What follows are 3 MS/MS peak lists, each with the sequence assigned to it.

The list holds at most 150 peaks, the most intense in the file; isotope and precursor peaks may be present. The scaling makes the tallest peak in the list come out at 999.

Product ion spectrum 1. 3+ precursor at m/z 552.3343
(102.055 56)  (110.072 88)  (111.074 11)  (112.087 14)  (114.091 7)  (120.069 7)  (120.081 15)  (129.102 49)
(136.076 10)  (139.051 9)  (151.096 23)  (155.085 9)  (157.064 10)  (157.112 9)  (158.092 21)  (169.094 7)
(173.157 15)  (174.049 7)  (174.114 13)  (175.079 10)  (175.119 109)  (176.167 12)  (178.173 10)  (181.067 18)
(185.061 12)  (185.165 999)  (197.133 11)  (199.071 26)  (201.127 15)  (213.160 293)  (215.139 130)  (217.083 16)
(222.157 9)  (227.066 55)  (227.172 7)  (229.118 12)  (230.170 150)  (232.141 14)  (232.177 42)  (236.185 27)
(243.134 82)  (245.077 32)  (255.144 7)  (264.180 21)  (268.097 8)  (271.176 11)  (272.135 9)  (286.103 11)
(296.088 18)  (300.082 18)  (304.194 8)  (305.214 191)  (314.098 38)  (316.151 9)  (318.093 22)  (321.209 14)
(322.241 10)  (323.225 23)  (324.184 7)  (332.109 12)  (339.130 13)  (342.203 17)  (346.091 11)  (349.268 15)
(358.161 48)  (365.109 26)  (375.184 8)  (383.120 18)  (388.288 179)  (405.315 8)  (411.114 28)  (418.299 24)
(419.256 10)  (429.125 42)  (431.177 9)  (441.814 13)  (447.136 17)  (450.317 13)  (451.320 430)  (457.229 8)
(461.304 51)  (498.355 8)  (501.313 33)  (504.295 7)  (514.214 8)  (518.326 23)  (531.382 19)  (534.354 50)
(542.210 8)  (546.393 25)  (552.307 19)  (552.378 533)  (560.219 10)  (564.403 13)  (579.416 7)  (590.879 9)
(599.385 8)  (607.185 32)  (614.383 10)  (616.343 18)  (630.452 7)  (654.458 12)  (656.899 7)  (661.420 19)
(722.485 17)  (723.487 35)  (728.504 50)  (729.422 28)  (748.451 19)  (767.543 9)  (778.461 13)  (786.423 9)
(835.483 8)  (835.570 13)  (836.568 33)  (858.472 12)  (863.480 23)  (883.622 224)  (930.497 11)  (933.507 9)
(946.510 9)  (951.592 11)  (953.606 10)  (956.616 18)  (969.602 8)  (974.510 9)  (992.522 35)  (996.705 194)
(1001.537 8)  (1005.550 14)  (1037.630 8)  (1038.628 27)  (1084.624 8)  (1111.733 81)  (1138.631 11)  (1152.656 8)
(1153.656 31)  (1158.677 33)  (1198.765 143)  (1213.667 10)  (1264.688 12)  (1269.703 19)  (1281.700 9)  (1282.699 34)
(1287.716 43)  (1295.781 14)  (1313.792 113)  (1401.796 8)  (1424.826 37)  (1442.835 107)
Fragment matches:
- imm(E), 102.06
- a2, 185.17
- b2, 213.16
- internal LE-CO, 215.14
- internal ED-CO, 217.08
- internal ED-H2O, 227.07
- internal DL, 229.12
- internal LE, 243.13
- internal ED, 245.08
- internal DSD-H2O, 300.08
- intact tag, 305.21
- internal EDS-H2O, 314.10
- internal SDL, 316.15
- internal DSD, 318.09
- internal EDS, 332.11
- b3, 342.20
- internal LED, 358.16
- internal DSDL, 431.18
- internal EDSD, 447.14
- y1, 451.32
- b4, 457.23
- internal LK[TMTpro], 546.39
- y5-H2O^2, 590.88
- internal DLK[TMTpro], 661.42
- internal SDLK[TMTpro], 748.45
- y8^2, 778.46
- y2, 883.62
- y3, 996.71
- y4, 1111.73
- y5, 1198.77
- y6-H2O, 1295.78
- y6, 1313.79
- y7-H2O, 1424.83
- y7, 1442.84
Putative peptide: VLEDSDLK[TMTpro]K[TMTpro]
Estimated probability: 99%
Modified residues: a TMTpro tag on K8 and a TMTpro tag on K9; Mass error: +0.7 ppm; Source protein: Endoplasmic reticulum chaperone BiP (HSPA5, P11021); Taxon: Homo sapiens

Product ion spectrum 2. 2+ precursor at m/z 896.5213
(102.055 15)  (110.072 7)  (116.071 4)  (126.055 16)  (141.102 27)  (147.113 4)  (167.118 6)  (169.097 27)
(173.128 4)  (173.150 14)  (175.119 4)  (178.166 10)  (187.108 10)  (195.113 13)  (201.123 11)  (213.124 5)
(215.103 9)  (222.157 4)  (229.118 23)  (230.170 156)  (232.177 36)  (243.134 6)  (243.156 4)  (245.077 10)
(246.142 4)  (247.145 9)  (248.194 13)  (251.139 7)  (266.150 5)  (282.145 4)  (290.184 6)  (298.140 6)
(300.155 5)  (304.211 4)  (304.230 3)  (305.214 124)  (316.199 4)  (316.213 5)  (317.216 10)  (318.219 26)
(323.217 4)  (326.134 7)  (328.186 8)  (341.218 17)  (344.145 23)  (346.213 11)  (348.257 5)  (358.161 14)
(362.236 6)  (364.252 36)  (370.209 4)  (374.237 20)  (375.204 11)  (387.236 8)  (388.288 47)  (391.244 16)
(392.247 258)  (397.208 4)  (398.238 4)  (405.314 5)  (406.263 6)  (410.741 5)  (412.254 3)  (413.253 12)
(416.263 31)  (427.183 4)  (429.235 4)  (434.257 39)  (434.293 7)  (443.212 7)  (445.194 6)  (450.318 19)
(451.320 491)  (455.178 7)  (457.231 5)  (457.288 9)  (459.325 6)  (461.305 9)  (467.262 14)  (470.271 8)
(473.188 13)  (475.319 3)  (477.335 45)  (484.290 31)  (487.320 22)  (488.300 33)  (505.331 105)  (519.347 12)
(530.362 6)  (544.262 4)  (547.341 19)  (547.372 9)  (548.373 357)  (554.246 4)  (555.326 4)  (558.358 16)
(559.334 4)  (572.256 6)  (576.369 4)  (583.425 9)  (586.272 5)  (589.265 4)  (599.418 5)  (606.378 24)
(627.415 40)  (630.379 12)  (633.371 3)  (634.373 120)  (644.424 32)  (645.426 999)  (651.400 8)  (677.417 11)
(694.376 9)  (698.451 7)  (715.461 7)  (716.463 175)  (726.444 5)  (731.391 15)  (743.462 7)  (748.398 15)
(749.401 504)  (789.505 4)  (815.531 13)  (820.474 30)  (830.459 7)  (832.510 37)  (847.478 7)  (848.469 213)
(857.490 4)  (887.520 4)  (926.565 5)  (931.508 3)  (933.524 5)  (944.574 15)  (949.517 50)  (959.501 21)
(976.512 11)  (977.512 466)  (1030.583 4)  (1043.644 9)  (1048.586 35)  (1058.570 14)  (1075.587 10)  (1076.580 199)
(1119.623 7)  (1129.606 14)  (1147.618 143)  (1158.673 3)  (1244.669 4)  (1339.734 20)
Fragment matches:
- imm(E), 102.06
- internal AP-CO, 141.10
- internal PP-CO, 167.12
- internal AP, 169.10
- internal DV-CO, 187.11
- internal PP, 195.11
- internal VE-CO, 201.12
- internal DV, 215.10
- internal VE, 229.12
- internal IE, 243.13
- internal ED, 245.08
- internal APP, 266.15
- internal EVA-H2O, 282.15
- internal EVA, 300.16
- intact tag, 305.21
- internal EDV-H2O, 326.13
- internal VEV, 328.19
- internal EDV, 344.15
- internal IED, 358.16
- a1, 364.25
- b1, 392.25
- internal EVAP, 397.21
- y1-NH3, 434.29
- internal DVEV, 443.21
- y1, 451.32
- internal IEDV, 457.23
- internal EDVE, 473.19
- a2, 477.34
- b2-H2O, 487.32
- b2, 505.33
- y2-H2O, 530.36
- y2, 548.37
- a3, 606.38
- y3-H2O, 627.42
- b3, 634.37
- y3, 645.43
- y4-H2O, 698.45
- y4, 716.46
- b4-H2O, 731.39
- b4, 749.40
- y5, 815.53
- a5, 820.47
- b5-H2O, 830.46
- b5, 848.47
- prec-H2O^2, 887.52
- y6-H2O, 926.57
- y6, 944.57
- a6, 949.52
- b6-H2O, 959.50
- b6, 977.51
- y7, 1043.64
- a7, 1048.59
- b7-H2O, 1058.57
- b7, 1076.58
- a8, 1119.62
- b8-H2O, 1129.61
- b8, 1147.62
- y8, 1158.67
- b9, 1244.67
Putative peptide: [TMTpro]-SIEDVEVAPPK[TMTpro]
Estimated probability: 99%
Modified residues: a TMTpro tag on the N-terminus and a TMTpro tag on K11; Mass error: +0.3 ppm; Source protein: All-trans-retinol dehydrogenase [NAD(+)] ADH1B (ADH1B, P00325); Taxon: Homo sapiens

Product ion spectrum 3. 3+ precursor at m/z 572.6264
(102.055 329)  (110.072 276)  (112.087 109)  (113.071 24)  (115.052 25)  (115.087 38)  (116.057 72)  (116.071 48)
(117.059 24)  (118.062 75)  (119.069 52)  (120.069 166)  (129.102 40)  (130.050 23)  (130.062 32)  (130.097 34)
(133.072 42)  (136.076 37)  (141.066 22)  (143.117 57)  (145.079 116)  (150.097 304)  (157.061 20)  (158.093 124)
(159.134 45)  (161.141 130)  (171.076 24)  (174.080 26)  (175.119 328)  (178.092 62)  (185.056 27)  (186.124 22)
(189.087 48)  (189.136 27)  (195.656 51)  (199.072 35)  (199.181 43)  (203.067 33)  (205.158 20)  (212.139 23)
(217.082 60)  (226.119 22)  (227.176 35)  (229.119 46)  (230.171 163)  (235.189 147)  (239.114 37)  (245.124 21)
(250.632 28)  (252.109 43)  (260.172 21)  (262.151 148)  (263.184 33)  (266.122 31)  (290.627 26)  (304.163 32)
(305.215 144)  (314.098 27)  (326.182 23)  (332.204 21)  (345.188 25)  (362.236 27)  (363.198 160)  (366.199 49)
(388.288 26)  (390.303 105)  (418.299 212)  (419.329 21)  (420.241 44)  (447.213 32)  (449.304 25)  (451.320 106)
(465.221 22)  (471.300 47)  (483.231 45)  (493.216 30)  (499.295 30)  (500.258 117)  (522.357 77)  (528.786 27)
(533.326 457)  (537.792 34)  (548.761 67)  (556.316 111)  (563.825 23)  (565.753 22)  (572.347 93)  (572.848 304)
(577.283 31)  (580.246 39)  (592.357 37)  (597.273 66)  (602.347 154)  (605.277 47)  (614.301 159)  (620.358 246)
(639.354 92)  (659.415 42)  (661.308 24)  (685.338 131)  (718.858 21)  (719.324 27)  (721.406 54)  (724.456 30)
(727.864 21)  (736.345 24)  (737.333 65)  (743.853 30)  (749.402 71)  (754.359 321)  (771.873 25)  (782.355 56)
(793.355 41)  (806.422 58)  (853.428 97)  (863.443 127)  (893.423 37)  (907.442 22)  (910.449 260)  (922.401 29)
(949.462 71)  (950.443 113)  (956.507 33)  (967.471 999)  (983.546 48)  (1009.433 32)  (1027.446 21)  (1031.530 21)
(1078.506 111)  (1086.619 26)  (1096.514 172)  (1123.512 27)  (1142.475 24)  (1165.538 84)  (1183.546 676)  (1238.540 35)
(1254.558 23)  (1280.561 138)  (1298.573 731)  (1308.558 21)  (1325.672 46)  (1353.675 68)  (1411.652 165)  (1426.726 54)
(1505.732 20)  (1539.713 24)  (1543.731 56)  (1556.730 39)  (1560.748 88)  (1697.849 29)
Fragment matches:
- imm(E), 102.06
- imm(H), 110.07
- imm(R-NH3), 112.09
- internal S[Dehydrated]A-CO, 113.07
- internal GG, 115.05
- internal S[Dehydrated]A, 141.07
- y1-NH3, 158.09
- internal TS-H2O, 171.08
- y1, 175.12
- internal DS-H2O, 185.06
- internal TS, 189.09
- internal SE-H2O, 199.07
- internal DS, 203.07
- internal SE, 217.08
- internal GVS[Dehydrated], 226.12
- internal HT, 239.11
- y2-NH3, 245.12
- y4^2, 250.63
- internal NH, 252.11
- y2, 262.15
- intact tag, 305.22
- y3-H2O, 345.19
- y3, 363.20
- a1, 390.30
- b1, 418.30
- y9-NH3^2, 447.21
- y4-NH3, 483.23
- y4, 500.26
- b2, 533.33
- y11^2, 548.76
- a3, 592.36
- y5-NH3, 597.27
- b3-H2O, 602.35
- y5, 614.30
- b3, 620.36
- y6, 685.34
- b12-H2O^2, 718.86
- a4, 721.41
- b12^2, 727.86
- y7-H2O, 736.35
- y7-NH3, 737.33
- b4, 749.40
- y7, 754.36
- b5, 806.42
- y8, 853.43
- b6, 863.44
- y9-NH3, 893.42
- y9, 910.45
- y10-H2O, 949.46
- y10-NH3, 950.44
- y10, 967.47
- b8, 1031.53
- y11-H2O, 1078.51
- y11, 1096.51
- y12-H2O, 1165.54
- y12, 1183.55
- y13-H2O, 1280.56
- y13, 1298.57
- a11, 1325.67
- b11, 1353.68
Putative peptide: [TMTpro]-IDSEGGVS[Dehydrated]ANHTSR
Estimated probability: 90%
Modified residues: a TMTpro tag on the N-terminus and dehydration on S8; Mass error: +0.8 ppm; Source protein: Peroxisomal multifunctional enzyme type 2 (HSD17B4, P51659); Taxon: Homo sapiens

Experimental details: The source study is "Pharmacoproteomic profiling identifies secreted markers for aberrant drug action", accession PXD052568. Species: Homo sapiens. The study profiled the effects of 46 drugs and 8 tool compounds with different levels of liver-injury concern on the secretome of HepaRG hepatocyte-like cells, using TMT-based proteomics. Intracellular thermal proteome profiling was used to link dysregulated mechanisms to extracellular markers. Secretome or cell samples prepared by SP3 with trypsin/LysC digestion, TMT or TMTpro labelling, and high-pH reversed-phase fractionation. Nano-LC C18 (50 cm) separation, data-dependent HCD on Q Exactive or Orbitrap Fusion Lumos. Digested with trypsin.